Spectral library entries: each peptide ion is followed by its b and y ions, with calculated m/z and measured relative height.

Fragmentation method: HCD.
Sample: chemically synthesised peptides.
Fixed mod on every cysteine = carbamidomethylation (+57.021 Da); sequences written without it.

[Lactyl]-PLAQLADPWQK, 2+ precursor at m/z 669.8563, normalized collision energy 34
[147.113,191] = y1
[170.081,864] = b1
[275.171,180] = y2
[283.165,955] = b2
[354.202,472] = b3
[461.251,57] = y3
[482.261,145] = b4
[558.303,999] = y4
[595.345,82] = b5
[673.330,149] = y5
[744.367,253] = y6
[857.452,255] = y7
[985.510,68] = y8
[1056.547,106] = y9
[1169.631,37] = y10

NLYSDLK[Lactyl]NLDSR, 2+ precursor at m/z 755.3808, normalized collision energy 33
[175.119,248] = y1
[228.134,461] = b2
[262.151,660] = y2
[377.178,138] = y3
[391.198,292] = b3
[459.256,34] = y7^2
[490.262,118] = y4
[604.305,369] = y5
[804.421,404] = y6
[917.505,452] = y7
[1032.532,332] = y8
[1119.564,999] = y9
[1282.627,982] = y10

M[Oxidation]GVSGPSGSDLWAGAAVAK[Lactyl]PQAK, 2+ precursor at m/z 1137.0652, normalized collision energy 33
[147.113,92] = y1
[205.064,108] = b2
[304.133,190] = b3
[443.261,999] = y4
[643.377,85] = y5
[714.414,142] = y6
[813.483,80] = y7
[884.520,88] = y8
[1012.579,230] = y10
[1083.616,201] = y11
[1269.695,182] = y12

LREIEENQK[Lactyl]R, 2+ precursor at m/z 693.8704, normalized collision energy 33
[175.119,332] = y1
[270.192,103] = b2
[375.235,52] = y2
[399.235,77] = b3
[442.727,207] = b7^2
[503.294,40] = y3
[512.319,67] = b4
[606.815,29] = b9^2
[617.337,257] = y4
[637.328,149] = y9^2
[641.362,154] = b5
[746.379,276] = y5
[770.404,176] = b6
[875.422,266] = y6
[884.447,999] = b7
[988.506,201] = y7
[1012.506,245] = b8
[1117.548,402] = y8
[1212.622,184] = b9

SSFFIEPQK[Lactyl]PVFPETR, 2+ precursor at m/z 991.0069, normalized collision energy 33
[175.071,11] = b2
[175.119,83] = y1
[276.167,119] = y2
[322.140,202] = b3
[469.208,149] = b4
[502.262,252] = y4
[523.287,12] = y8^2
[582.292,30] = b5
[635.843,74] = y10^2
[649.330,68] = y5
[711.335,12] = b6
[748.399,16] = y6
[830.441,12] = y13^2
[845.452,507] = y7
[1045.568,107] = y8
[1136.562,11] = b9
[1173.626,40] = y9
[1270.679,999] = y10
[1399.722,270] = y11
[1512.806,89] = y12
[1659.874,14] = y13

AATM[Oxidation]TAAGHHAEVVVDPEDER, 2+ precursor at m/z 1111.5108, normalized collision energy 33
[175.119,101] = y1
[304.162,321] = y2
[419.188,34] = y3
[645.284,999] = y5
[760.311,63] = y6
[766.360,40] = y13^2
[828.367,41] = b9
[859.379,49] = y7
[958.448,75] = y8
[965.426,29] = b10
[1057.516,37] = y9
[1186.559,40] = y10
[1257.596,126] = y11
[1394.655,114] = y12
[1462.711,31] = b15
[1531.714,40] = y13
[1577.738,79] = b16
[1588.735,51] = y14

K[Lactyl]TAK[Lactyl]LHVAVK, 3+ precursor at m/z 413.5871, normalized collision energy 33
[147.113,999] = y1
[246.181,298] = y2
[277.176,132] = y5^2
[302.171,216] = b2
[317.218,416] = y3
[373.208,306] = b3
[412.237,498] = b6^2
[416.287,392] = y4
[433.777,252] = y7^2
[461.771,98] = b7^2
[469.295,267] = y8^2
[497.290,95] = b8^2
[553.346,511] = y5
[666.430,498] = y6
[866.546,205] = y7

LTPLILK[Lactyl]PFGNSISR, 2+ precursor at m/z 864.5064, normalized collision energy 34
[175.119,25] = y1
[215.139,26] = b2
[262.151,13] = y2
[312.192,43] = b3
[375.235,7] = y3
[390.704,2] = y7^2
[425.276,72] = b4
[426.284,12] = b7^2
[439.230,3] = y8^2
[462.267,10] = y4
[538.360,46] = b5
[539.288,14] = y9^2
[576.310,9] = y5
[633.331,26] = y6
[651.444,15] = b6
[757.440,16] = y13^2
[780.400,24] = y7
[851.560,12] = b7
[877.453,999] = y8
[1077.569,306] = y9
[1190.653,405] = y10
[1303.737,162] = y11
[1416.821,31] = y12
[1513.874,68] = y13

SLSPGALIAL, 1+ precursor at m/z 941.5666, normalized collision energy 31
[201.123,90] = b2
[288.155,140] = b3
[513.267,549] = b6
[626.351,849] = b7
[654.419,999] = y7
[739.435,350] = b8
[810.472,240] = b9

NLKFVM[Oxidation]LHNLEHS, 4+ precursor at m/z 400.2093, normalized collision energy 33
[106.050,549] = y1
[228.134,140] = b2
[243.109,999] = y2
[356.229,110] = b3
[368.672,609] = y6^2
[372.151,380] = y3
[425.214,370] = y7^2
[457.568,250] = y11^3
[485.235,270] = y4
[498.732,500] = y8^2
[503.298,110] = b4
[548.266,150] = y9^2
[599.278,519] = y5
[621.800,150] = y10^2
[736.337,310] = y6